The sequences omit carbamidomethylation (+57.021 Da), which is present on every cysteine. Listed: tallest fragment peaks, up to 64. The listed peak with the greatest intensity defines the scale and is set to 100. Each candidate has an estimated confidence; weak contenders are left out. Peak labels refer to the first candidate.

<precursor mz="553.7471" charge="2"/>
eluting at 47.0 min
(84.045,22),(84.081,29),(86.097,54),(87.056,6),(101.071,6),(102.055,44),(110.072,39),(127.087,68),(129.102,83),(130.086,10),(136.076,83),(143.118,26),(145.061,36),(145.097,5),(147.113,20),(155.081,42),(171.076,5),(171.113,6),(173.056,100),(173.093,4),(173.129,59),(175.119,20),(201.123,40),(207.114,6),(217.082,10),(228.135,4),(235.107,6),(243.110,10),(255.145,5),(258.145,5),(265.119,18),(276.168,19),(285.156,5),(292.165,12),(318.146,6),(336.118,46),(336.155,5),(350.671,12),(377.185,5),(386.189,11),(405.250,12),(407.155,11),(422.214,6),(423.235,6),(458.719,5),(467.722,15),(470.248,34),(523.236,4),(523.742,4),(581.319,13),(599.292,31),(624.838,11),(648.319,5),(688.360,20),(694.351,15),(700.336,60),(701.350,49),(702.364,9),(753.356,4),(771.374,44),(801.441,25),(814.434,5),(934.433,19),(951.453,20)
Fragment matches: imm E-H2O at 84.045, imm E at 102.055, imm H at 110.072, imm Y at 136.076, a1 at 145.061, AT-CO internal at 145.097, AT-H2O internal at 155.081, b1 at 173.056, AT internal at 173.093, y1 at 175.119, YA-CO internal at 207.114, YA internal at 235.107, y2 at 276.168, YAT-H2O internal at 318.146, b2 at 336.118, YAT internal at 336.155, y6++ at 350.671, y7-H2O++ at 377.185, y7++ at 386.189, b3 at 407.155, y8-H2O++ at 458.719, y8++ at 467.722, y4 at 470.248, y5 at 599.292, y6 at 700.336, y7-H2O at 753.356, y7 at 771.374, y8 at 934.433
Top hit: (+43.01)-EYATEGHTR (very likely)
Explained intensity: 52%; Backbone bonds with an ion: 7 of 8; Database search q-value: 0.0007; Protein: Myosin motor domain-containing protein (NEMVEDRAFT_v1g4553, A7RUF9); Order taken from the database: G6-H7

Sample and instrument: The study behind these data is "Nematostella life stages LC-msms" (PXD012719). The sample analysed here came from Nematostella vectensis. The protease used was trypsin. Instrument used: Q Exactive. Fragmentation used: HCD.